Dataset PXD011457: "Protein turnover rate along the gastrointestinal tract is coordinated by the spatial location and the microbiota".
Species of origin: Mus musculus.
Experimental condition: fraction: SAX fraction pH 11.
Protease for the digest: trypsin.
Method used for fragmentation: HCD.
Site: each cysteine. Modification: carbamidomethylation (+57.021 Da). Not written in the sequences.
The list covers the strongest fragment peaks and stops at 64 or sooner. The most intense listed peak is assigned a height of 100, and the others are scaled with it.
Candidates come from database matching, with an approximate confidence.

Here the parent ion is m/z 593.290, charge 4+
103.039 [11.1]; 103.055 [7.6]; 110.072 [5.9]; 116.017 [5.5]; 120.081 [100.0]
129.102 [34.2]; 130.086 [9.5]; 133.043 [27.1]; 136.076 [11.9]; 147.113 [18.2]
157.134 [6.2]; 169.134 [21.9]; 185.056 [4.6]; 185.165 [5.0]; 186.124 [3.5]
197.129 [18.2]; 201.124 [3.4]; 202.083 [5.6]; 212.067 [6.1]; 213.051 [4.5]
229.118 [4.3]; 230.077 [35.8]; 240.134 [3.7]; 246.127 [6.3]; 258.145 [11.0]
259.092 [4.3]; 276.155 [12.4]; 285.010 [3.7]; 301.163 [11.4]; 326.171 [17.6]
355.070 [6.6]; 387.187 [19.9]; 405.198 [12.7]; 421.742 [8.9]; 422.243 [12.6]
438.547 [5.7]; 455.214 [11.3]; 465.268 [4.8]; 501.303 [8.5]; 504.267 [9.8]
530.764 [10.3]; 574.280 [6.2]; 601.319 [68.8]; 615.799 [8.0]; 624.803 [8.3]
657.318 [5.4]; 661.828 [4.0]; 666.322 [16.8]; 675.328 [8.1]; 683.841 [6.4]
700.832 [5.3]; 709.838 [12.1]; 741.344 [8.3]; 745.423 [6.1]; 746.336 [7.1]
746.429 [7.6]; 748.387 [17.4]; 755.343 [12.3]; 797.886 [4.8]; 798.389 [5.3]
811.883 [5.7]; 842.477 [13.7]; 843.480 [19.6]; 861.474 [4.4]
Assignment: KGSCGLSRVDSTTCLFPVEEK
Confidence: very high
Other contenders: none in contention
Modifications: only the fixed ones; Share of listed intensity explained: 66%; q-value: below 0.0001; Protein: Glutamine--fructose-6-phosphate aminotransferase [isomerizing] 1 (Gfpt1, P47856); Organism: Mus musculus; Measured neutral mass: 2369.131 Da
Assigned peaks: Imm-F 120.081, y1-H2O 129.102, y1-NH3 130.086, Imm-C(cam) 133.043, y1 147.113, int(PV-CO) 169.134, b2 186.124, int(PV) 197.129, int(LS) 201.124, int(VE) 229.118, y2-H2O 258.145, int(EE) 259.092, y2 276.155, y5 2+ 301.163, int(PVE) 326.171, y3-H2O 387.187, y3 405.198, int(PVEE) 455.214, y4 504.267, b10 2+ 530.764, b11 2+ 574.280, y5 601.319, b12-H2O 2+ 615.799, b12 2+ 624.803, b13-H2O 2+ 666.322, b13 2+ 675.328, b14-H2O 2+ 746.336, y6 748.387, b14 2+ 755.343, b15 2+ 811.883, y7 861.474